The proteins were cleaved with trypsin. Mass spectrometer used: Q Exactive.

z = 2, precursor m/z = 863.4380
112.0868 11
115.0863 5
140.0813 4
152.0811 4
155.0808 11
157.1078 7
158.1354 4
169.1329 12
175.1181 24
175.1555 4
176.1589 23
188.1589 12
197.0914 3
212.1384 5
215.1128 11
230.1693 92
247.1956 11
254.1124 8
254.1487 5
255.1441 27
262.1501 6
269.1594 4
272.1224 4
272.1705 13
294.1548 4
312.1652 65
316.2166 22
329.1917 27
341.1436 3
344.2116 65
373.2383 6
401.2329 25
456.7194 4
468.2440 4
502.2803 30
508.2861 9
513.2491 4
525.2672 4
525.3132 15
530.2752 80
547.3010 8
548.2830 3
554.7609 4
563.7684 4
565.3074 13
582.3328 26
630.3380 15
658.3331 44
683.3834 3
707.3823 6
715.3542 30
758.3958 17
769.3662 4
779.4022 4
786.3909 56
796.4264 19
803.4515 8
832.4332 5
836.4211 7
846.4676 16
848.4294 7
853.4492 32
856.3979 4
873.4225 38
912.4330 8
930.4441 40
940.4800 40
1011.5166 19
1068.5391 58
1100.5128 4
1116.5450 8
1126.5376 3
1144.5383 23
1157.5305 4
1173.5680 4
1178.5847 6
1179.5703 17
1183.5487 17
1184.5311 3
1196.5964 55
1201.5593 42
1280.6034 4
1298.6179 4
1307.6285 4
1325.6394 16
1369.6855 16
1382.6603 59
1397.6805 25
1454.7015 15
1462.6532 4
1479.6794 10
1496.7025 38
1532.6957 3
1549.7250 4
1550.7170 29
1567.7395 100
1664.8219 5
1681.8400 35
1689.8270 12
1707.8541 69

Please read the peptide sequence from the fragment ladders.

Precursor neutral mass is 1724.861 Da (m/z 863.4380, charge state 2+).

y ions, from the C-terminus, starting at water plus a proton (19.018):
y1 175.1181: +156.1003 = R
y2 272.1705: +97.0524 = P
y3 329.1917: +57.0212 = G
y5 525.3132: +196.1215 = a gap (could be P + V, in either order)
y6 582.3328: +57.0196 = G
y7 683.3834: +101.0506 = T
y8 796.4264: +113.0430 = P(+15.99)
y9 853.4492: +57.0228 = G
y10 940.4800: +87.0308 = S
y11 1011.5166: +71.0366 = A
y12 1068.5391: +57.0225 = G
y13 1196.5964: +128.0573 = Q
y14 1325.6394: +129.0430 = E
y15 1382.6603: +57.0209 = G
Remainder from the last y ion to MH+: 343.21 = N with the terminal +229.16

b series, N-terminal end first, starting from the mass of a proton (1.007):
b1 344.2116: +343.2043 = N with the terminal +229.16
b2 401.2329: +57.0213 = G
b3 530.2752: +129.0423 = E
b4 658.3331: +128.0579 = Q
b5 715.3542: +57.0211 = G
b6 786.3909: +71.0367 = A
b7 873.4225: +87.0316 = S
b8 930.4441: +57.0216 = G
b10 1144.5383: +214.0942 = a gap (could be D + V, in either order)
b11 1201.5593: +57.0210 = G
b12 1298.6179: +97.0586 = P
b13 1397.6805: +99.0626 = V
b14 1454.7015: +57.0210 = G
Difference between MH+ less water and the last b ion: 253.16 = a gap (could be P + R, in either order)

Result: [TMT6plex]-NGEQGASGP[Oxidation]TGPVGPR, 1724.864 Da (calculated).

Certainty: strong, 90%
Assigned peaks: 112.0868 (immonium R-17), 155.0808 (internal GP), 157.1078 (y1-18), 175.1181 (y1), 230.1693 (intact tag), 254.1124 (internal GP[Oxidation]T-18), 254.1487 (internal GPV), 255.1441 (y2-17), 272.1224 (internal GP[Oxidation]T), 272.1705 (y2), 312.1652 (y3-17), 316.2166 (a1), 329.1917 (y3), 344.2116 (b1), 373.2383 (a2), 401.2329 (b2), 468.2440 (internal P[Oxidation]TGPV), 502.2803 (a3), 508.2861 (y5-17), 513.2491 (b3-17), 525.2672 (internal P[Oxidation]TGPVG), 525.3132 (y5), 530.2752 (b3), 565.3074 (y6-17), 582.3328 (y6), 630.3380 (a4), 658.3331 (b4), 683.3834 (y7), 715.3542 (b5), 758.3958 (a6), 769.3662 (b6-17), 779.4022 (y8-17), 786.3909 (b6), 796.4264 (y8), 836.4211 (y9-17), 853.4492 (y9), 856.3979 (b7-17), 873.4225 (b7), 912.4330 (b8-18), 930.4441 (b8), 940.4800 (y10), 1011.5166 (y11), 1068.5391 (y12), 1116.5450 (a10), 1126.5376 (b10-18), 1144.5383 (b10), 1173.5680 (a11), 1178.5847 (y13-18), 1179.5703 (y13-17), 1183.5487 (b11-18), 1184.5311 (b11-17), 1196.5964 (y13), 1201.5593 (b11), 1280.6034 (b12-18), 1298.6179 (b12), 1307.6285 (y14-18), 1325.6394 (y14), 1369.6855 (a13), 1382.6603 (y15), 1397.6805 (b13), 1454.7015 (b14)